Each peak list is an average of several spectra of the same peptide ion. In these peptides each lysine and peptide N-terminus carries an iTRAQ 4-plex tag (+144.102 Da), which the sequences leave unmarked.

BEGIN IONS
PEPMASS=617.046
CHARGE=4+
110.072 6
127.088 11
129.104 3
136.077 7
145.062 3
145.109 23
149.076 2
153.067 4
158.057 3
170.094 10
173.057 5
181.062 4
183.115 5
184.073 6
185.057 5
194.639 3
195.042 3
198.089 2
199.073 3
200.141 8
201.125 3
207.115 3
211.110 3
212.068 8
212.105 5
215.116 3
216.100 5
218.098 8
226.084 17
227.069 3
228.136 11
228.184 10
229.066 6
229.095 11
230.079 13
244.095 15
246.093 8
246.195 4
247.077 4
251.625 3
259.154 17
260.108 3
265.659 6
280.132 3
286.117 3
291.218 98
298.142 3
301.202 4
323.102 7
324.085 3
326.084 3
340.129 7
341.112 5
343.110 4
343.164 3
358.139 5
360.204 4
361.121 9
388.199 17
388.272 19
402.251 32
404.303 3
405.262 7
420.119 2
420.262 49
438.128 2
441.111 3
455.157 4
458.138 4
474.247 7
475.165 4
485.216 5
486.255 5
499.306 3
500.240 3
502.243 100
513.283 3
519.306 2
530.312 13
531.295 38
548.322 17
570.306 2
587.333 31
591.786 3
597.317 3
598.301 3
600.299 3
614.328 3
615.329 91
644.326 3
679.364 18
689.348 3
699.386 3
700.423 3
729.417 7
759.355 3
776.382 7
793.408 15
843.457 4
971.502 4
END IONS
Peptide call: NENLLNENNMDNINMQEK
Estimated confidence: very strong, 99%
Other possibilities: nothing close
Formula: C94[13C]6H165N29[15N]2O37S2 | Calculated mass: 2464.1566 Da | Intensity explained: 73% | Backbone bonds with an ion: 10 of 17
Fragment ions:
m/z 145.11: whole tag
m/z 200.14: internal-NL-28
m/z 216.10: internal-EN-28
m/z 218.10: internal-NM-28
m/z 226.08: internal-EN-18
m/z 228.14: internal-NL
m/z 229.10: internal-NN
m/z 230.08: internal-DN
m/z 244.10: internal-EN
m/z 246.09: internal-NM
m/z 247.08: internal-MD
m/z 259.15: b1
m/z 260.11: internal-MQ
m/z 265.66: y3-18(2+)
m/z 291.22: y1
m/z 340.13: internal-NEN-18
m/z 343.16: internal-DNI
m/z 358.14: internal-NEN
m/z 360.20: a2
m/z 361.12: internal-NMD
m/z 388.20: b2
m/z 402.25: y2-18
m/z 420.26: y2
m/z 474.25: a3
m/z 475.17: internal-NNMD
m/z 485.22: b3-17
m/z 502.24: b3
m/z 530.31: y3-18
m/z 531.30: y3-17
m/z 548.32: y3
m/z 587.33: a4
m/z 597.32: b4-18
m/z 598.30: b4-17
m/z 615.33: b4
m/z 679.36: y4
m/z 776.38: y5-17
m/z 793.41: y5
m/z 971.50: b7

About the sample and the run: The analysed material came from Plasmodium falciparum. Fragmentation type: HCD.